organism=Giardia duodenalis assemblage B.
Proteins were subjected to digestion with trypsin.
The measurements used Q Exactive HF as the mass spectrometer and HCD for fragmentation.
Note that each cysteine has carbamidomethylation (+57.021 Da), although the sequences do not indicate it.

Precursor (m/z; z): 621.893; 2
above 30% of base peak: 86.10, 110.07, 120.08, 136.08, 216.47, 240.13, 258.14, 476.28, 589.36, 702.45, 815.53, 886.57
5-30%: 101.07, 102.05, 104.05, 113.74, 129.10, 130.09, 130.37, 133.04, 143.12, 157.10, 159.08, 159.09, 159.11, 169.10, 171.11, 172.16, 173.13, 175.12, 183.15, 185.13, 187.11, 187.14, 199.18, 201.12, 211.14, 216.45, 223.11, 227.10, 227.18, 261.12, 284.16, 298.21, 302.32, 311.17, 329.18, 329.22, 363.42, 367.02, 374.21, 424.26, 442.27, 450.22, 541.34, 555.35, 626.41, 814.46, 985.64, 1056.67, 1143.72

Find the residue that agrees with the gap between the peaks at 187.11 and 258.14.
The step is 71.03; alanine (A) has residue mass 71.04 and matches it.

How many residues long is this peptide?
The peptide is 12 residues long.

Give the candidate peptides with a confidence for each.
VSAVALLLSTLR
P(correct): 99%

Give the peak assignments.
86.10 is imm L/I, 886.57 is y8, 240.13 is b3-H2O, 589.36 is y5, 702.45 is y6, 815.53 is y7, 258.14 is b3, 476.28 is y4, 169.10 is b2-H2O, 175.12 is y1, 159.11 is a2, 143.12 is AV-CO internal, 173.13 is LS-CO internal, 171.11 is AV internal, 201.12 is LS internal, 187.11 is b2, 985.64 is y9, 329.18 is SAVA internal, 1056.67 is y10, 227.18 is LL internal, 199.18 is LL-CO internal, 159.08 is SA internal, 185.13 is AL internal, 1143.72 is y11, 298.21 is ALL internal, 541.34 is b6

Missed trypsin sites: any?
No site was missed.

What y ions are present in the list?
y1, y4, y5, y6, y7, y8, y9, y10 and y11.